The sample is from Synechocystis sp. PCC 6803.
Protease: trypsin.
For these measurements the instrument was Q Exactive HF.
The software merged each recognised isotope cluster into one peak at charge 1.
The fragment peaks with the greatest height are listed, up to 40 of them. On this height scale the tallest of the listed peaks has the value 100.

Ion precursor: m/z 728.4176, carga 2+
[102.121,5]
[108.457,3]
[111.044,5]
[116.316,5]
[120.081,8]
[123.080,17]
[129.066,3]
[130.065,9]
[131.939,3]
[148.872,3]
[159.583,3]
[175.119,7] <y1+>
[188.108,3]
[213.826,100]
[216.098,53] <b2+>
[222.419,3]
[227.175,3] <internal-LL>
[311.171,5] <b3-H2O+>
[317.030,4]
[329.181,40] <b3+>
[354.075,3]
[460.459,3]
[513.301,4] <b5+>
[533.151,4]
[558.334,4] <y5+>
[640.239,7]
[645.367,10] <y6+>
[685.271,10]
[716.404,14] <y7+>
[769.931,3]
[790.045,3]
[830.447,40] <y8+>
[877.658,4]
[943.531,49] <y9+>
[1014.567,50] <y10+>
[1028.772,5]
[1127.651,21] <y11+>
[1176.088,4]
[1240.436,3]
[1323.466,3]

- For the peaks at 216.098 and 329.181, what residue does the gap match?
  Gap: 113.083 | Match: leucine or isoleucine (L/I) | Residue mass: 113.084

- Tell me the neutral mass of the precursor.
  Neutral mass: 1454.821 Da; formula: (m/z − 1.00728) × 2.

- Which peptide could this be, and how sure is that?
  TNLLALNASIQAAR (0.99)

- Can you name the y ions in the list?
  y1, y5, y6, y7, y8, y9, y10 and y11.

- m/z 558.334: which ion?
  m/z 558.334 corresponds to y5+, i.e. the last 5 residues (IQAAR), charge 1+.

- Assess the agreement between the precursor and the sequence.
  Taking 728.4175 as the calculated m/z, the error equals +0.1 ppm.

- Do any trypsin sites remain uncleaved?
  Zero.